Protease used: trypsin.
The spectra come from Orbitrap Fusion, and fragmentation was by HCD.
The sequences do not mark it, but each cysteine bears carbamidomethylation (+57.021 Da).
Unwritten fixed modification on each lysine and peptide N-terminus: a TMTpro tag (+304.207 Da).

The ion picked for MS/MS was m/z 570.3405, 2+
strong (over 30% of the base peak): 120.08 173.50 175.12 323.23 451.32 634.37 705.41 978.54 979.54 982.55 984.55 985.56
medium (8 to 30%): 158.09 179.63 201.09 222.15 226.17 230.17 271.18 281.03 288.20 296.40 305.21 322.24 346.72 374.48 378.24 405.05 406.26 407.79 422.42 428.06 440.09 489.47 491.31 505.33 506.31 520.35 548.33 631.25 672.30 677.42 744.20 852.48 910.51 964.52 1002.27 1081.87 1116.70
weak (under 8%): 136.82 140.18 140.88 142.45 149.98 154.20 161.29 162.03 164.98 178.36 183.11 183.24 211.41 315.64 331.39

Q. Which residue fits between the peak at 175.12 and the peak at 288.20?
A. The match is leucine or isoleucine (L/I): gap 113.08, residue mass 113.08.

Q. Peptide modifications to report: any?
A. No, nothing to report.

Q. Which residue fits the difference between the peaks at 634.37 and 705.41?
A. The spacing comes out at 71.04. That corresponds to alanine (A), residue mass 71.04.

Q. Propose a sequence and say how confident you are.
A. TVEAFLR [very high, 98%]

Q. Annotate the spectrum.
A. y1 = 175.12, y2 = 288.20, y4 = 506.31, b1 = 406.26, b2 = 505.33, b3 = 634.37, b4 = 705.41, b5 = 852.48, y1-NH3 = 158.09, y2-NH3 = 271.18, a4 = 677.42, Imm-F = 120.08, intact tag = 305.21